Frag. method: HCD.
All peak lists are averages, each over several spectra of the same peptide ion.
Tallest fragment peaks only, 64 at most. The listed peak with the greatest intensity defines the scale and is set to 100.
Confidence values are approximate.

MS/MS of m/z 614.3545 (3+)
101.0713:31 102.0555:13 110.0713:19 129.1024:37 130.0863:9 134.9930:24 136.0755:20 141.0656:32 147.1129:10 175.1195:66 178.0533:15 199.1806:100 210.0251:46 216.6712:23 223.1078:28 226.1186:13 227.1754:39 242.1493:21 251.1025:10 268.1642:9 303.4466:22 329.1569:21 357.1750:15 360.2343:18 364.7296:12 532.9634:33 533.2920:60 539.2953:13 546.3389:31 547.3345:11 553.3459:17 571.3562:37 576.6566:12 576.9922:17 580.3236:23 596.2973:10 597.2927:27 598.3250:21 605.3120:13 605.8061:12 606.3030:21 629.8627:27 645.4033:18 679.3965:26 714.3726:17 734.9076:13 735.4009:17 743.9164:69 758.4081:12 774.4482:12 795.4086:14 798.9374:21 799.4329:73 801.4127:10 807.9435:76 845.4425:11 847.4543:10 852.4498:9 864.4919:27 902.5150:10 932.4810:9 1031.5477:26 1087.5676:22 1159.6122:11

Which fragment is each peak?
[(175.1195, "y1 +R"), (360.2343, "y3 +GK"), (546.3389, "y5 +SV"), (645.4033, "y6 +V"), (774.4482, "y7 +E"), (902.5150, "y8 +Q"), (1031.5477, "y9 +E"), (580.3236, "y10++ +K"), (629.8627, "y11++ +V"), (679.3965, "y12++ +V"), (743.9164, "y13++ +E"), (807.9435, "y14++ +Q"), (864.4919, "y15++ +L"), (576.6566, "y15+++"), (227.1754, "b2 +IL"), (734.9076, "y13-H2O++"), (735.4009, "y13-NH3++"), (798.9374, "y14-H2O++"), (799.4329, "y14-NH3++"), (199.1806, "a2"), (242.1493, "int LQ"), (357.1750, "int QEV"), (101.0713, "Q immonium"), (102.0555, "E immonium"), (547.3345, "y5 isotope"), (576.9922, "y15+++ isotope")]

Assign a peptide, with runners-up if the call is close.
ILQEVVKEQEVSVGKR
Confidence: very high